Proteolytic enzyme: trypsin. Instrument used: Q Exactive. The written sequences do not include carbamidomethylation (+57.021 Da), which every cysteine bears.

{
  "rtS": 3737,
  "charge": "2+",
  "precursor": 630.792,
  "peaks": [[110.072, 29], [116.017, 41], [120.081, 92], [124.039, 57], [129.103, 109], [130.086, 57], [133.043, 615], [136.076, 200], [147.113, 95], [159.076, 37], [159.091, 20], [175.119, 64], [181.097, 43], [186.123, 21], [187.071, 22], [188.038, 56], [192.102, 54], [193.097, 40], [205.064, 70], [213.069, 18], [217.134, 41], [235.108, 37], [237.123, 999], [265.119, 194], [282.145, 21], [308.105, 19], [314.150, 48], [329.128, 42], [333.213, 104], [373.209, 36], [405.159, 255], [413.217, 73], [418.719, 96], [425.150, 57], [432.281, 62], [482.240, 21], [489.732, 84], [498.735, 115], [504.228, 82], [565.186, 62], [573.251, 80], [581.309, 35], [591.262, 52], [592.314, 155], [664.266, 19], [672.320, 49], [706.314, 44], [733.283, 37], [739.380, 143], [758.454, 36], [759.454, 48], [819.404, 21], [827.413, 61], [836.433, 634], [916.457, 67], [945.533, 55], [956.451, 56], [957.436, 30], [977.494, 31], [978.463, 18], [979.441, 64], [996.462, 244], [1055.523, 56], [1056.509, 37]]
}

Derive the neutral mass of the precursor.
Computed: 1259.569 Da. Method: (m/z − 1.00728) × 2.

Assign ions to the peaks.
237.123 (a2), 836.433 (y7), 133.043 (immonium C(cam)), 405.159 (internal-CPF), 996.462 (y8), 136.076 (immonium Y), 265.119 (b2), 592.314 (y5), 739.380 (y6), 498.735 (y8 2+), 129.103 (y1-H2O), 333.213 (y3), 418.719 (y7 2+), 147.113 (y1), 120.081 (immonium F), 489.732 (y8-H2O 2+), 504.228 (internal-PFCV), 979.441 (y8-NH3), 565.186 (internal-CPFC), 432.281 (y4), 130.086 (y1-NH3), 425.150 (b3), 591.262 (internal-PFCVS), 819.404 (y7-NH3), 308.105 (internal-FC)

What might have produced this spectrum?
TYCPFCVSVK (confidence 0.99)

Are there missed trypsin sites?
No, none.

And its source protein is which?
Glutaredoxin (Q9ZR41), residues 21 to 30; it is shared, with other genes numbering 1.

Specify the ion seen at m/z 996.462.
For m/z 996.462, the assignment is y8: the last 8 residues (CPFCVSVK), charge 1+.

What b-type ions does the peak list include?
b2 and b3.